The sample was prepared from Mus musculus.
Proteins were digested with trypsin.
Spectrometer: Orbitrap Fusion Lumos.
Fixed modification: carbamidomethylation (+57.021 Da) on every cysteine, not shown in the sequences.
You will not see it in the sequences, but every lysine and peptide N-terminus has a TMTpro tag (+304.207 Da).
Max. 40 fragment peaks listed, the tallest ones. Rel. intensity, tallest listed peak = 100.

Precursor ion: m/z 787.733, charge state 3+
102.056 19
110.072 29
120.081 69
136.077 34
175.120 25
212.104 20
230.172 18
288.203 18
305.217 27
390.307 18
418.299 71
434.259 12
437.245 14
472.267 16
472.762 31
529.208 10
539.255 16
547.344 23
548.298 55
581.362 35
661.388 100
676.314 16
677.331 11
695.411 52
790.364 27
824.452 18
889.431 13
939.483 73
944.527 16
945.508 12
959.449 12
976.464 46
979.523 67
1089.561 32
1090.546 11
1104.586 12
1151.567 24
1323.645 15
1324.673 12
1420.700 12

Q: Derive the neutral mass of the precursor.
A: Multiplying (m/z − 1.00728) by 3 gives a neutral mass of 2360.177 Da.

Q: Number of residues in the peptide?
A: The peptide is 17 residues long.

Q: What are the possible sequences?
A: IYNEDVSFLSVNHNYSR - confident, 99%

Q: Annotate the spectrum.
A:
939.483  b(5)
418.299  b(1)
120.081  imm. F
695.411  b(3)
976.464  y(8)
581.362  b(2)
136.077  imm. Y
1089.561  y(9)
110.072  imm. H
305.217  intact tag
790.364  y(6)
175.120  y(1)
102.056  imm. E
824.452  b(4)
390.307  a(1)
539.255  y(4)
676.314  y(5)
1323.645  y(11)
889.431  y(7)
959.449  y(8)-NH3

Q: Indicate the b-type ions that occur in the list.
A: b1, b2, b3, b4 and b5.

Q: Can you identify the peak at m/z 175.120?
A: At m/z 175.120: y(1), corresponding to the last residue (R), charge 1+.